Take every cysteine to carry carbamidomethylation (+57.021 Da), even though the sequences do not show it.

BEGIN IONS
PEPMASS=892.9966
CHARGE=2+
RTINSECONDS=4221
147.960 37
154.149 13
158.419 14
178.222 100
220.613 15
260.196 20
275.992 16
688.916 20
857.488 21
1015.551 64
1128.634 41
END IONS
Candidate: SVLDK[GG]LSANQQNILK (0.90)
Modifications: a diglycine remnant of ubiquitin on K5
Chemical formula: C76H133N23O26
Calculated monoisotopic mass: 1783.9792 Da
Share of listed intensity explained: 40%
Protein's organism: Homo sapiens
Matched peaks:
mz,ion
260.196,y2
857.488,b7
1015.551,y9
1128.634,y10

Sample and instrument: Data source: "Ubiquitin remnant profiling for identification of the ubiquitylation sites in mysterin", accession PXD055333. This one is from Homo sapiens. Conditions of this sample: strain: HEK293T; material: cells; genotype: mysterin wild type overexpression; extract: K-ε-GG ubiquitin remnant peptide enrichment. Protease for the digest: trypsin. Spectra were acquired by HCD fragmentation; the instrument was Orbitrap Fusion Lumos.